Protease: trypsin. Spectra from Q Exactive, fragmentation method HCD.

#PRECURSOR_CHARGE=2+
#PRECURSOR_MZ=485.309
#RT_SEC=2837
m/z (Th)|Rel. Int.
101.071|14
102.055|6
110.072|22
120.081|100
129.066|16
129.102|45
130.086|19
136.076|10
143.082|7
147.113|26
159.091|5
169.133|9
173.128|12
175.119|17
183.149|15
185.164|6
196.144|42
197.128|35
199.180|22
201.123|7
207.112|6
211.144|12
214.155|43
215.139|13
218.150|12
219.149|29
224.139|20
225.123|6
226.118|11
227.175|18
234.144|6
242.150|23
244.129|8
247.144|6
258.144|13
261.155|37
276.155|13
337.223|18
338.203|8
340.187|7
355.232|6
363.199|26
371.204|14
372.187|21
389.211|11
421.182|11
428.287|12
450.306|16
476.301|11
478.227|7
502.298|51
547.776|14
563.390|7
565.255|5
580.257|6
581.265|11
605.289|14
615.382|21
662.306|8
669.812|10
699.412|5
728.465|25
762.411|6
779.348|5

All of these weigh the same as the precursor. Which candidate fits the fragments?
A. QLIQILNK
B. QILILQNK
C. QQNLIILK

The answer is QILILQNK, option B. Ion types: b and y; matched: 6 for A, 8 for B and 1 for C.

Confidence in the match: 0.99
Matched peaks:
- a1, 101.07
- y1-H2O, 129.10
- y1-NH3, 130.09
- y1, 147.11
- a2, 214.16
- b2-H2O, 224.14
- b2-NH3, 225.12
- b2, 242.15
- y2-NH3, 244.13
- y2, 261.16
- b3-H2O, 337.22
- b3-NH3, 338.20
- b3, 355.23
- y3-H2O, 371.20
- y3-NH3, 372.19
- y3, 389.21
- b4-H2O, 450.31
- precursor-H2O++, 476.30
- y4, 502.30
- b5-H2O, 563.39
- y5, 615.38
- y6, 728.47